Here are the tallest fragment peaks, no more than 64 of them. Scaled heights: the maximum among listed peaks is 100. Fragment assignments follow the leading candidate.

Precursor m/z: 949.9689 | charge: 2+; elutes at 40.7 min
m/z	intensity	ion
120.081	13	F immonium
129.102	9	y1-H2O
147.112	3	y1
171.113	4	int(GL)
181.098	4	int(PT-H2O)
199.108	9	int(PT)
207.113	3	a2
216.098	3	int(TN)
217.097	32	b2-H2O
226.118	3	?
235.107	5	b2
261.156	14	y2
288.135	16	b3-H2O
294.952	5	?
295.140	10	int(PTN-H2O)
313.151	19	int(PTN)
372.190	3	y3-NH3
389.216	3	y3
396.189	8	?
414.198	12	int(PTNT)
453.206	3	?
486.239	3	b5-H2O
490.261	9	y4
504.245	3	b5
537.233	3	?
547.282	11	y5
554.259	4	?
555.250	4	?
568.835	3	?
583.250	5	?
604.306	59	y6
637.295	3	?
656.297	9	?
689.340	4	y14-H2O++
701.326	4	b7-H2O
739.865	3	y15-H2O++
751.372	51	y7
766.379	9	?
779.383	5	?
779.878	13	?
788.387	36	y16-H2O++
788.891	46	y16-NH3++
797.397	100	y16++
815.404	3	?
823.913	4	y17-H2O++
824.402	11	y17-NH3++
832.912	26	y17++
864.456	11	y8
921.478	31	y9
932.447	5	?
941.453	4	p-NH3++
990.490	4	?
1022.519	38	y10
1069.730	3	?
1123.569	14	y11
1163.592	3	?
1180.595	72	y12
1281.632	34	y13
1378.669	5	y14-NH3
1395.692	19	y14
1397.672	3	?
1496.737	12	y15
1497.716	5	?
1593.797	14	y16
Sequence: FSAPTNTGTTGLFGGTQNK
Chance of being right: 99%
PTMs: none | Chemical formula: C82H127N23O29 | Precursor error: +3.3 ppm | Intensity explained: 88% | Measured neutral mass: 1897.923 Da | Order not shown by the fragments: F1-S2

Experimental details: Sample source (organism): Homo sapiens. Tandem mass spectra were obtained by HCD.